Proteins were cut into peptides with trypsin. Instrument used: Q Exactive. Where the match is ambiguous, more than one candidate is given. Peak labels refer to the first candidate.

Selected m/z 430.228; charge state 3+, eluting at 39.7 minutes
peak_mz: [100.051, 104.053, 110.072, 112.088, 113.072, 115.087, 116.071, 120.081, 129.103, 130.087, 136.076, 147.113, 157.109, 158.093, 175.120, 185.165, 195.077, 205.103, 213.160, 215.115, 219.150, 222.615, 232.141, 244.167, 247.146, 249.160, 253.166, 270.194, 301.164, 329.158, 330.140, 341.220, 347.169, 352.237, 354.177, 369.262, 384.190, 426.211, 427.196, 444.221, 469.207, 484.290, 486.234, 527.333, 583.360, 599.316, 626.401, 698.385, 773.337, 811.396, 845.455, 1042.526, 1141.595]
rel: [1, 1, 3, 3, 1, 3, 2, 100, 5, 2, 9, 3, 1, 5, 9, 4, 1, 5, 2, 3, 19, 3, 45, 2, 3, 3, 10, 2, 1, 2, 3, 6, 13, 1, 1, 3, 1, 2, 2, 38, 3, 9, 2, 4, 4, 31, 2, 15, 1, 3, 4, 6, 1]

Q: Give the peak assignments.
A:
m/z 112.088: immonium R-NH3
m/z 120.081: immonium F
m/z 157.109: y1-H2O+
m/z 158.093: y1-NH3+
m/z 175.120: y1+
m/z 185.165: internal VI-CO
m/z 213.160: internal VI
m/z 215.115: y2-NH3+
m/z 219.150: a2+
m/z 222.615: y4++
m/z 232.141: y2+
m/z 247.146: b2+
m/z 270.194: internal IR
m/z 329.158: y3-H2O+
m/z 330.140: y3-NH3+
m/z 347.169: y3+
m/z 369.262: internal VIR
m/z 426.211: y4-H2O+
m/z 427.196: y4-NH3+
m/z 444.221: y4+
m/z 484.290: internal IRVD
m/z 486.234: internal RVDD
m/z 773.337: y7+
m/z 845.455: b7+
m/z 1042.526: y9+
m/z 1141.595: y10+

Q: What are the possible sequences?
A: FVIRVDDPN[Deamidated]GR
Estimated confidence: 99%

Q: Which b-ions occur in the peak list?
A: b2 and b7.